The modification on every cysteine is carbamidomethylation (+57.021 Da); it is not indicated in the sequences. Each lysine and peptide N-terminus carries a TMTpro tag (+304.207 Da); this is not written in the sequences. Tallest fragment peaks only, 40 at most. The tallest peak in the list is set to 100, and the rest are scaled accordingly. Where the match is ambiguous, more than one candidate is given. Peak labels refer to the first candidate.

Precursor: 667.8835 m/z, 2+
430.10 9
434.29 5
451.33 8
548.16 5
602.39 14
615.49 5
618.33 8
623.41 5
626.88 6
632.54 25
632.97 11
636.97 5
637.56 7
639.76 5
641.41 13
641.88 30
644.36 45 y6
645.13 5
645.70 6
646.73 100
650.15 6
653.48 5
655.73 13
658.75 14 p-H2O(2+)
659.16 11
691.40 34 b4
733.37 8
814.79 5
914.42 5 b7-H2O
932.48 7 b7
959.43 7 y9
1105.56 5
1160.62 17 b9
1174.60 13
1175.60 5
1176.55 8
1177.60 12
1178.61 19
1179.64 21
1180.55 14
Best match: ALSDAGLIDR
Posterior probability: 0.90
Alternatives: none found
PTMs: only the fixed ones
Elemental formula: C51[13C]7H100N14[15N]2O19
Share of listed intensity explained: 24%
Backbone bonds with an ion: 4 of 9
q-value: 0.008
Measured neutral mass: 1333.752 Da
Residues whose order the peaks leave open: L2-D4, A5-L7, I8-D9

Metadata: The sample under study is from Streptomyces formicae. Sample details: material: whole-cell biomass; medium: SFM agar; time: 5 days growth. Proteolytic enzyme: trypsin. Run on Orbitrap Eclipse, fragmented with CID. MS2 resolution: low (0.5 m/z tolerance).